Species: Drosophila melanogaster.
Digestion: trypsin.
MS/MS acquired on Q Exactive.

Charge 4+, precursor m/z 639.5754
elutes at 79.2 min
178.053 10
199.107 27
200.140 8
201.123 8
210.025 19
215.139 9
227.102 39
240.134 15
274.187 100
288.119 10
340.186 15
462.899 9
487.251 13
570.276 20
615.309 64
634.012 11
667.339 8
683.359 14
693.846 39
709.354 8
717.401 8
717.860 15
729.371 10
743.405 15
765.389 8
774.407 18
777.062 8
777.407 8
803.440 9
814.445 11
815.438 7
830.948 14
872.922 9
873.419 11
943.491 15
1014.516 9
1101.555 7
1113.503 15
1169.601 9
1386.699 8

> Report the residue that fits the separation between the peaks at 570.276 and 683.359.
It works out to 113.083, which fits leucine or isoleucine (L/I) (residue mass 113.084).

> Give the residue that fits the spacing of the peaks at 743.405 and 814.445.
The step is 71.040; alanine (A) has residue mass 71.037 and matches it.

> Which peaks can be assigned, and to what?
274.187,y2
615.309,y5
743.405,y6
814.445,y7
943.491,y8
1014.516,y9
1101.555,y10
1386.699,y13
693.846,y13 2+
462.899,y13 3+
729.371,y14 2+
872.922,y17 2+
777.062,y22 3+
227.102,b2
340.186,b3
570.276,b5
683.359,b6
1169.601,b11
199.107,a2
200.140,internal AK
215.139,internal LT
240.134,internal AAP
288.119,internal SEA
873.419,y17 2+ 13C

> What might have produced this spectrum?
PELTEIKSEAAPSTSAEAKPEDVR
Confidence: high, 99%

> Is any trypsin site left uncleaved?
1, on the C-terminal side of K7.

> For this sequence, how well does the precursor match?
The error is -1.5 ppm, given a calculated m/z of 639.5763.